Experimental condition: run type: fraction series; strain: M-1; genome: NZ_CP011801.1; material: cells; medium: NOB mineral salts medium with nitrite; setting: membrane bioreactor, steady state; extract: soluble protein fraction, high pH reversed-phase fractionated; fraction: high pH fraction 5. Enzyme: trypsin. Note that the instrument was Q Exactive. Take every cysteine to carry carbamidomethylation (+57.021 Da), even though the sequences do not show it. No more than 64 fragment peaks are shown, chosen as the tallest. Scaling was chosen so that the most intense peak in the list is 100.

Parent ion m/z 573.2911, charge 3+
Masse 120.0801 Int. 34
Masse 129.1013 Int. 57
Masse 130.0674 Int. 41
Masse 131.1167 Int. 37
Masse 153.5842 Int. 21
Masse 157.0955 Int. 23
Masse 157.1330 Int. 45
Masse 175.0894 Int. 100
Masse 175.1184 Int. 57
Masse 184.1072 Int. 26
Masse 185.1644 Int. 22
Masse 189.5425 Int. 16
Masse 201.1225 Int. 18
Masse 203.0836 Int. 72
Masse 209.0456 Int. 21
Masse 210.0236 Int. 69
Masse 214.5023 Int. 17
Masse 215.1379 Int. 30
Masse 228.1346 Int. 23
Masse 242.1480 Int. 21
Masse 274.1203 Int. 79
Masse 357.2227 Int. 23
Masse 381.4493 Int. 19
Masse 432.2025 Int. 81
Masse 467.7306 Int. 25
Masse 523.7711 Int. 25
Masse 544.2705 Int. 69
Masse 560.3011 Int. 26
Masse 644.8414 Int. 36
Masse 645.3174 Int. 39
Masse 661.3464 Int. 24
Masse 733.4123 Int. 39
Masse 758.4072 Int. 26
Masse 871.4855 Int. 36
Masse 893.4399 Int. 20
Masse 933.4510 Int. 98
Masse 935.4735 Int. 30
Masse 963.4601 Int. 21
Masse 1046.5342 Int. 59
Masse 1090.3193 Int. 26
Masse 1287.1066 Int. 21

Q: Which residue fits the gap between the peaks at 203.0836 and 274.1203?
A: The two peaks differ by 71.0367; this matches alanine (A), residue mass 71.0371.

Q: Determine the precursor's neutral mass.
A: The neutral mass is 1716.851 Da, from (m/z − 1.00728) × 3.

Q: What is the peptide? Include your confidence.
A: MAAGVEILGSQTKPCR (high)

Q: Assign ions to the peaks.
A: y1 = 175.1184; y3 = 432.2025; y4 = 560.3011; y5 = 661.3464; y8 = 933.4510; y9 = 1046.5342; y9^2+ = 523.7711; y11^2+ = 644.8414; y14^2+ = 758.4072; b2 = 203.0836; b3 = 274.1203; a2 = 175.0894; internal GV-CO = 129.1013; internal GV = 157.0955; internal AGV = 228.1346